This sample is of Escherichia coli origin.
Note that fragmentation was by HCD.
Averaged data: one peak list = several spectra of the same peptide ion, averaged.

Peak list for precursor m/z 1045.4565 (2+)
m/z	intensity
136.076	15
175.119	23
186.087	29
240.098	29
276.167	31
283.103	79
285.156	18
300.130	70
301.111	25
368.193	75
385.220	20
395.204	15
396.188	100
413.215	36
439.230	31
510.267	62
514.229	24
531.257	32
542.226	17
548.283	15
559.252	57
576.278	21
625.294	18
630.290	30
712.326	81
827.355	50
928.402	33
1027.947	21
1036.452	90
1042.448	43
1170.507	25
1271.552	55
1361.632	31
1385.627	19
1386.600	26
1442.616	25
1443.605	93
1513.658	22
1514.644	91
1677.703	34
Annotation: {"y1": 175.119, "y2": 276.167, "y3": 439.230, "y4": 510.267, "y5": 625.294, "y6": 712.326, "y7": 827.355, "y8": 928.402, "y9": 1042.448, "y10": 1170.507, "y11": 1271.552, "y13": 1443.605, "y14": 1514.644, "y15": 1677.703, "b2": 186.087, "b3": 300.130, "b4": 413.215, "b5": 576.278, "b3-NH3": 283.103, "b4-H2O": 395.204, "b4-NH3": 396.188, "b5-NH3": 559.252, "b6-NH3": 630.290, "a4": 385.220, "a5": 548.283, "p-H2O++": 1036.452, "GNL internal": 285.156, "Imm-Y": 136.076}
Possible sequences:
* QGNLYAGDTQNTN[+0.9840]SDAYTR	99%
Modifications: deamidation on N13
Elemental formula: C85H128N26O36
Monoisotopic mass: 2088.8985 Da
Explained intensity: 78%
Order not fixed by the main ion series: Q1-G2, G7-D8